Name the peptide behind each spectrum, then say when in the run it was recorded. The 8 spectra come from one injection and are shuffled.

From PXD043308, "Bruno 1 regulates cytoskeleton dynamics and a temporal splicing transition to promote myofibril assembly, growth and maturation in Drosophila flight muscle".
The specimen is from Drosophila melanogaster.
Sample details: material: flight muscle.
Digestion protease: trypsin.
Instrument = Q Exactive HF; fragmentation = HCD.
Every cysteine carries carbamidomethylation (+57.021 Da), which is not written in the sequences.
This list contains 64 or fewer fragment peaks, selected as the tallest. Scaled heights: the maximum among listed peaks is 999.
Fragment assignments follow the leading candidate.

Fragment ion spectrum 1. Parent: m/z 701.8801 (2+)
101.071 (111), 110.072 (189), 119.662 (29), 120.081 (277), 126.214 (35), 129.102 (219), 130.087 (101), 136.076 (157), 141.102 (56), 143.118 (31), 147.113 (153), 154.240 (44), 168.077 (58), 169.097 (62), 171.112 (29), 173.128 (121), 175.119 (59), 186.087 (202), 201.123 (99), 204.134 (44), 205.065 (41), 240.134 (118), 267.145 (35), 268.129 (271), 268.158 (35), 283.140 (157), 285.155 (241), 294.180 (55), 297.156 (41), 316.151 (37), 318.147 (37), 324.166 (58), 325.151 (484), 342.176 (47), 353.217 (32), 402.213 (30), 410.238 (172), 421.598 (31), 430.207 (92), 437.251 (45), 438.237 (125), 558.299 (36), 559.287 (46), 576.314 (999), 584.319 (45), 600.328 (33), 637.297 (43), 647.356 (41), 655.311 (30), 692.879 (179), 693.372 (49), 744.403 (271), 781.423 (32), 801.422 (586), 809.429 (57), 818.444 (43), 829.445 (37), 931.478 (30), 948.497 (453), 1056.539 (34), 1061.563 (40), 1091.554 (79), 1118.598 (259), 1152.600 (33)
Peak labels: 147.113: y1 +K, 294.180: y2 +F, 576.314: y5 +PGQ, 647.356: y6 +A, 744.403: y7 +P, 801.422: y8 +G, 948.497: y9 +F, 1118.598: y11 +GL, 186.087: b2 +QG, 285.155: b3 +V, 342.176: b4 +G, 129.102: y1-H2O, 130.087: y1-NH3, 559.287: y5-NH3, 931.478: y9-NH3, 168.077: b2-H2O, 267.145: b3-H2O, 268.129: b3-NH3, 324.166: b4-H2O, 325.151: b4-NH3, 437.251: b5-H2O, 438.237: b5-NH3, 584.319: b6-H2O, 809.429: b9-H2O, 1091.554: b12-H2O, 101.071: a1, 692.879: prec-H2O^2+, 693.372: prec-NH3^2+, 141.102: int PA-CO, 143.118: int GL-CO, 169.097: int PA, 171.112: int GL, 283.140: int PGQ, 430.207: int PGQF, 120.081: immonium F
Top candidate: QGVGLFGPAPGQFK (very high)
RT (min): 59.0

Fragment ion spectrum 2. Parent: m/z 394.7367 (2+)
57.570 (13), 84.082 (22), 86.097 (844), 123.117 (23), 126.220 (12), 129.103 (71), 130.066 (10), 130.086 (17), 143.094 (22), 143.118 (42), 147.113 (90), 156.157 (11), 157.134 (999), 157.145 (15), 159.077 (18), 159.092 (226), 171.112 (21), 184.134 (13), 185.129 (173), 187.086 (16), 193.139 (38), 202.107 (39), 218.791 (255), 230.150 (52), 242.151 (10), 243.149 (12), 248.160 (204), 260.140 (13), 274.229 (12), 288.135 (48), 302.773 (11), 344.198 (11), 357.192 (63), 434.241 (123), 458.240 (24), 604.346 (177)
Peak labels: 147.113: y1 +K, 248.160: y2 +T, 434.241: y3 +W, 604.346: y5 +GL, 185.129: b2 +AL, 242.151: b3 +G, 129.103: y1-H2O, 130.086: y1-NH3, 230.150: y2-H2O, 157.134: a2, 143.118: int LG-CO, 171.112: int LG, 260.140: int WT-CO, 288.135: int WT, 357.192: int GLW, 458.240: int GLWT, 84.082: immonium K-NH3, 86.097: immonium L/I, 159.092: immonium W
Top candidate: ALGLWTK (very high)
RT (min): 50.4

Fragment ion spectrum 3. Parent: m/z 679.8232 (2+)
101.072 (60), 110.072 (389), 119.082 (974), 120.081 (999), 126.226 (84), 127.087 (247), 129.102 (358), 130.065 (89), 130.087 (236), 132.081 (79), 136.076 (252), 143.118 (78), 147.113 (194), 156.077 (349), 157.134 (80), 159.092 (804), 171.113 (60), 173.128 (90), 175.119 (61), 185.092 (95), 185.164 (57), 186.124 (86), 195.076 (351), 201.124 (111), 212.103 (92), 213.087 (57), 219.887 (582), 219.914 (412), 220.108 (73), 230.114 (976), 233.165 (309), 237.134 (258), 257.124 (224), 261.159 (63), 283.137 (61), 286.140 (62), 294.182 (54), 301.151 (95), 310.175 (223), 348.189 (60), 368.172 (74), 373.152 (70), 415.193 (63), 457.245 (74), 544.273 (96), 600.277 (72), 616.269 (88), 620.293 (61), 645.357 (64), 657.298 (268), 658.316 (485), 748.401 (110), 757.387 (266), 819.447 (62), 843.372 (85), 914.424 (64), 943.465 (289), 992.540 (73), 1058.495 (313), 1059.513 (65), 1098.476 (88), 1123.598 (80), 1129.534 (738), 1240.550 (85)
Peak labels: 147.113: y1 +K, 310.175: y2 +Y, 457.245: y3 +F, 544.273: y4 +S, 658.316: y5 +N, 757.387: y6 +V, 943.465: y7 +W, 1058.495: y8 +D, 1129.534: y9 +A, 230.114: b2 +TQ, 301.151: b3 +A, 129.102: y1-H2O, 130.087: y1-NH3, 620.293: y10-H2O^2+, 212.103: b2-H2O, 213.087: b2-NH3, 283.137: b3-H2O, 373.152: int ADW, 101.072: immonium Q, 120.081: immonium F, 136.076: immonium Y, 159.092: immonium W
Top candidate: TQADWVNSFYK (very high)
RT (min): 58.8

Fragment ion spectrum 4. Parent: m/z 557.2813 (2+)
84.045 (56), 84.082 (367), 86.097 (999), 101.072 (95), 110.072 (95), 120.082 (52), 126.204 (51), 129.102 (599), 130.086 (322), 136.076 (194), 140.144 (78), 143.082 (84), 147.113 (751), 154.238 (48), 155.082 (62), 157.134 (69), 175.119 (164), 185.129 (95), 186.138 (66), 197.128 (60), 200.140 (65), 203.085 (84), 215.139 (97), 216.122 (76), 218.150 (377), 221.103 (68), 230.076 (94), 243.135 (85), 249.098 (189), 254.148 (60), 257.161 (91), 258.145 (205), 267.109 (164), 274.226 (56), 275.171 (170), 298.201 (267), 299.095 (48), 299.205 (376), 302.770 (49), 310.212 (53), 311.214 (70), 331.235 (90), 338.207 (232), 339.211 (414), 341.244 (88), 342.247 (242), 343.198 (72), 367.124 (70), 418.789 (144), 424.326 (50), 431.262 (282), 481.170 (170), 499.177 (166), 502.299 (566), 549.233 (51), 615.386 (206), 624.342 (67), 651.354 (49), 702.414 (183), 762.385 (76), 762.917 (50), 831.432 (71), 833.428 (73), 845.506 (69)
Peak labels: 147.113: y1 +K, 275.171: y2 +Q, 431.262: y4 +GV, 502.299: y5 +A, 615.386: y6 +L, 702.414: y7 +S, 499.177: b5, 129.102: y1-H2O, 130.086: y1-NH3, 257.161: y2-H2O, 258.145: y2-NH3, 343.198: y7-NH3^2+, 481.170: b5-H2O, 84.045: a1, 155.082: a2, 157.134: int LA-CO, 185.129: int LA, 230.076: int DN, 84.082: immonium K-NH3, 86.097: immonium L/I, 101.072: immonium Q
Top candidate: (pyro)-QADNSLAGVQK (very high)
RT (min): 41.3

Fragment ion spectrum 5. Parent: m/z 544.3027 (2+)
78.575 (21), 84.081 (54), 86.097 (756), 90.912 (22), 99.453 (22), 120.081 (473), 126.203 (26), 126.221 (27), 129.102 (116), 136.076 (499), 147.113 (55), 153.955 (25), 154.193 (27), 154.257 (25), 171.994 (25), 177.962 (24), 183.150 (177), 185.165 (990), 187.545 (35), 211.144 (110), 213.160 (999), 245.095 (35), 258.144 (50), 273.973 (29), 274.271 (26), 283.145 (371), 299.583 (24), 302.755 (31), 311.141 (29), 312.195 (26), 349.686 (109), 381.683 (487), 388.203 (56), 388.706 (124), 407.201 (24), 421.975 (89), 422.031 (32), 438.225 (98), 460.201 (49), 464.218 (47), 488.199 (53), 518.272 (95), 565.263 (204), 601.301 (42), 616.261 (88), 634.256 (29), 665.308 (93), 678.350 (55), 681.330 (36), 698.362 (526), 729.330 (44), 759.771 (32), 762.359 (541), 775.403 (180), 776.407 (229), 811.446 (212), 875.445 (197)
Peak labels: 147.113: y1 +K, 518.272: y4 +GWQ, 665.308: y5 +M(ox), 762.359: y6 +P, 381.683: y6^2+, 875.445: y7 +L, 438.225: y7^2+, 213.160: b2 +LV, 129.102: y1-H2O, 258.144: y2-NH3, 698.362: y6-CH4SO, 349.686: y6-CH4SO^2+, 811.446: y7-CH4SO, 185.165: a2, 183.150: int LP-CO, 211.144: int LP, 245.095: int PM(ox), 488.199: int PM(ox)GW, 84.081: immonium K-NH3, 86.097: immonium L/I
Top candidate: LVLPM(ox)GWQK (very high)
Probably co-isolated: FYPLTGMEK/2 at m/z 543.27, with 311.141: b2, 464.218: y4, 565.263: y5, 678.350: y6, 775.403: y7
RT (min): 54.0

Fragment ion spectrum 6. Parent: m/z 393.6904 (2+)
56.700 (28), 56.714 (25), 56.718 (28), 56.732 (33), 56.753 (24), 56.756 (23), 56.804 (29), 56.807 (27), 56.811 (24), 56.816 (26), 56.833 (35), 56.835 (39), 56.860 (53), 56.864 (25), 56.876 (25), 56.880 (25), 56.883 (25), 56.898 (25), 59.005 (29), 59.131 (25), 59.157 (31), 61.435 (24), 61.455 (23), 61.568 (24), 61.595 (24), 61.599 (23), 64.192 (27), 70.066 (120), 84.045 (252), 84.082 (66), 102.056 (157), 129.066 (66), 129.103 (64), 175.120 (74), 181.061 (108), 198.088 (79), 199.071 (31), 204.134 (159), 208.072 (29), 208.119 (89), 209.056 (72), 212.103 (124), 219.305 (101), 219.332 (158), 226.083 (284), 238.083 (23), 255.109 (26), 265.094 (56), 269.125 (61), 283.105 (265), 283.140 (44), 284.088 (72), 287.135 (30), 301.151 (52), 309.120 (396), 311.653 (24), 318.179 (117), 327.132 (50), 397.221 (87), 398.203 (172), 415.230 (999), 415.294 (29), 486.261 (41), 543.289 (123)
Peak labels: 204.134: y2 +GK, 318.179: y3 +N, 415.230: y4 +P, 208.119: y4^2+, 486.261: y5 +A, 543.289: y6 +G, 129.103: y1-H2O, 301.151: y3-NH3, 397.221: y4-H2O, 398.203: y4-NH3, 226.083: b2-H2O, 283.105: b3-H2O, 284.088: b3-NH3, 102.056: a1, 129.066: int GA, 212.103: int PN, 269.125: int PNG, 283.140: int APN, 70.066: immonium P, 84.045: immonium E-H2O, 84.082: immonium K-NH3
Top candidate: ENGAPNGK (very high)
RT (min): 14.8

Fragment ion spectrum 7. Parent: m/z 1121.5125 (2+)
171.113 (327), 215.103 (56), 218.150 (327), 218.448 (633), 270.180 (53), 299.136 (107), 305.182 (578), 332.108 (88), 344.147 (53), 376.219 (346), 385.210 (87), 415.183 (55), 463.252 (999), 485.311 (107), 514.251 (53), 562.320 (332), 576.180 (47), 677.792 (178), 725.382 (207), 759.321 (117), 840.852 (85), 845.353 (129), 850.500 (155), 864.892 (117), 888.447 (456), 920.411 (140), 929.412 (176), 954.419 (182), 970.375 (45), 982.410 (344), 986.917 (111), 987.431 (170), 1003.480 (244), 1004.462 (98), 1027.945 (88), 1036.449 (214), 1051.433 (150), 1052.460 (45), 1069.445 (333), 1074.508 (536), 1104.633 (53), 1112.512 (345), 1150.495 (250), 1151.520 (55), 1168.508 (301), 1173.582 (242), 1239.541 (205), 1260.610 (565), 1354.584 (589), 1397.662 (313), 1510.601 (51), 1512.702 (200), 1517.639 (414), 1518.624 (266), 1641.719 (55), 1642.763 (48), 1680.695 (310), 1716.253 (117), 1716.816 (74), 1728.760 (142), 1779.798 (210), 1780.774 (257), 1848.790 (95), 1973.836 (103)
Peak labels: 218.150: y2 +AK, 305.182: y3 +S, 376.219: y4 +A, 463.252: y5 +S, 562.320: y6 +V, 725.382: y7 +Y, 888.447: y8 +Y, 1003.480: y9 +D, 1074.508: y10 +A, 1173.582: y11 +V, 1260.610: y12 +S, 1397.662: y13 +H, 1512.702: y14 +D, 1641.719: y15 +E, 1728.760: y16 +S, 864.892: y16^2+, 929.412: y17^2+ +E, 986.917: y18^2+ +D, 1036.449: y19^2+ +V, 171.113: b2 +AV, 270.180: b3 +V, 385.210: b4 +D, 514.251: b5 +E, 845.353: b8 +SED, 982.410: b9 +H, 1069.445: b10 +S, 1168.508: b11 +V, 1239.541: b12 +A, 1354.584: b13 +D, 677.792: b13^2+, 1517.639: b14 +Y, 759.321: b14^2+, 1680.695: b15 +Y, 840.852: b15^2+, 1779.798: b16 +V, 920.411: y17-H2O^2+, 1027.945: y19-NH3^2+, 1051.433: b10-H2O, 1150.495: b11-H2O, 1848.790: b17-H2O, 954.419: a9, 1112.512: prec-H2O^2+, 215.103: int VD, 332.108: int DES, 344.147: int VDE
Top candidate: AVVDESEDHSVADYYVSASAK (very high)
RT (min): 51.3

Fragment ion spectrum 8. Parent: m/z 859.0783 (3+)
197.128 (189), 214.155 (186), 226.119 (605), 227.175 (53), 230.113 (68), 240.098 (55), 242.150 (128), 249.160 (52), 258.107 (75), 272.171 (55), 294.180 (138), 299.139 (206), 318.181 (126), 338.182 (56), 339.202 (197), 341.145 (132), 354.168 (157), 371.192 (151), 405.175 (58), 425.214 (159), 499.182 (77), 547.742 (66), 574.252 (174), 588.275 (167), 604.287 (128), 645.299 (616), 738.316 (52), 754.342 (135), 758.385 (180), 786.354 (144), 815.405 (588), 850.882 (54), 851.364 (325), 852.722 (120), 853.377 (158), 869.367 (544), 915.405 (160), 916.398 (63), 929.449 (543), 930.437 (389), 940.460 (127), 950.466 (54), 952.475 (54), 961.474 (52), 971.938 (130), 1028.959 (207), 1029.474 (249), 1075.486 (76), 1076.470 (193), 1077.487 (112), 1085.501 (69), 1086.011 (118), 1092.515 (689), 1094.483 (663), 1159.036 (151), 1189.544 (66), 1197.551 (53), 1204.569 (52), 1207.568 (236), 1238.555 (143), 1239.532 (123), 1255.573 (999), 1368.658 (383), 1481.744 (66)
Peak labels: 338.182: y2 +YR, 425.214: y3 +S, 588.275: y4 +Y, 645.299: y5 +G, 758.385: y6 +I, 815.405: y7 +G, 929.449: y8 +N, 1092.515: y9 +Y, 1255.573: y10 +Y, 1368.658: y11 +I, 1481.744: y12 +L, 242.150: b2 +QI, 371.192: b3 +E, 754.342: b6 +YGY, 869.367: b7 +D, 1094.483: b9 +PQ, 1207.568: b10 +L, 1075.486: y9-NH3, 1238.555: y10-NH3, 1159.036: y19-NH3^2+, 354.168: b3-NH3, 574.252: b5-NH3, 851.364: b7-H2O, 1076.470: b9-H2O, 1189.544: b10-H2O, 214.155: a2, 226.119: int PQ, 227.175: int LI, 339.202: int PQL, 341.145: int DPQ, 499.182: int YGYD
Top candidate: QIEYGYDPQLIYYNGIGYSYR (very high)
RT (min): 69.2